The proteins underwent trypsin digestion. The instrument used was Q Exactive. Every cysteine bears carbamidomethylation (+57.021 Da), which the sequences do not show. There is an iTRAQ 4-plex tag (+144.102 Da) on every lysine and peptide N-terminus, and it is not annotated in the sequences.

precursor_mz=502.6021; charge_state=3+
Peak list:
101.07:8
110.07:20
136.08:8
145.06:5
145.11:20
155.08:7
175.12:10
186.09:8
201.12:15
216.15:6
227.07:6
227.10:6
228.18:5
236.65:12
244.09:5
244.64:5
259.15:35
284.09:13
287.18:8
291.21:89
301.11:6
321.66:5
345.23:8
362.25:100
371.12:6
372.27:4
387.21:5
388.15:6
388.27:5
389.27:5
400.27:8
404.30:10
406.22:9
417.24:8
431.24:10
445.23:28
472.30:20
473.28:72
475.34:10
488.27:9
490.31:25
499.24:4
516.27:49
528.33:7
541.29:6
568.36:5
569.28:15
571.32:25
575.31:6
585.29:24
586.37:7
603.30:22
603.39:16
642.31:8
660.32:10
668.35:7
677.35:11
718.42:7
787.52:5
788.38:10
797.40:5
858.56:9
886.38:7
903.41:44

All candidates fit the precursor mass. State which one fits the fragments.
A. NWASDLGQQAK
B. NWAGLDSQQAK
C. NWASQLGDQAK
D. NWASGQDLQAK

NWASGQDLQAK, candidate D.

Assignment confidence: high, 99%
Peak annotations:
m/z 362.25: y2
m/z 291.21: y1
m/z 473.28: y3-NH3
m/z 516.27: b3
m/z 903.41: b7
m/z 259.15: b1
m/z 445.23: b2
m/z 490.31: y3
m/z 585.29: b4-H2O
m/z 603.30: b4
m/z 145.11: intact tag
m/z 472.30: y3-H2O
m/z 603.39: y4
m/z 788.38: b6
m/z 660.32: b5
m/z 488.27: a3
m/z 101.07: Imm-Q
m/z 186.09: int GQ
m/z 417.24: a2
m/z 642.31: b5-H2O
m/z 345.23: y2-NH3
m/z 886.38: b7-NH3
m/z 718.42: y5
m/z 586.37: y4-NH3
m/z 388.15: int SGQD
m/z 575.31: a4
m/z 301.11: int GQD
m/z 244.09: int QD
m/z 145.06: int SG
m/z 499.24: b3-NH3